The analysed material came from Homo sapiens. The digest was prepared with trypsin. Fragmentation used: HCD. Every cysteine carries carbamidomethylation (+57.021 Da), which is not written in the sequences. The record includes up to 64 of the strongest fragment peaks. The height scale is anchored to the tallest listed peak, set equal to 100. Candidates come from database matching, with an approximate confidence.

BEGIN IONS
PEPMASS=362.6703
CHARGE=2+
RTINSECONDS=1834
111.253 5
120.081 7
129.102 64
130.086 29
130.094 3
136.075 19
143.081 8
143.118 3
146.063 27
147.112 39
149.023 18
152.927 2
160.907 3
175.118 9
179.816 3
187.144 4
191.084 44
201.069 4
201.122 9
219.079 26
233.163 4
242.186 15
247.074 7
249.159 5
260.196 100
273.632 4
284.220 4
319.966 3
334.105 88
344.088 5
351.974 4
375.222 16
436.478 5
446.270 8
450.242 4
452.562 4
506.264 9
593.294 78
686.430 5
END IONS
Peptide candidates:
1. MSMDLK 99%
Molecular formula: C29H53N7O10S2
Theoretical neutral mass: 723.3295 Da
Matched intensity: 75%
Bond coverage: 5 of 5
Organism: Homo sapiens
Residues whose order the peaks leave open: none
Assignments:
- y1-H2O, 129.102
- y1-NH3, 130.086
- y1, 147.112
- a2, 191.084
- b2-H2O, 201.069
- b2, 219.079
- y2-H2O, 242.186
- internal MD, 247.074
- y2, 260.196
- internal SMD, 334.105
- y3, 375.222
- y4, 506.264
- y5, 593.294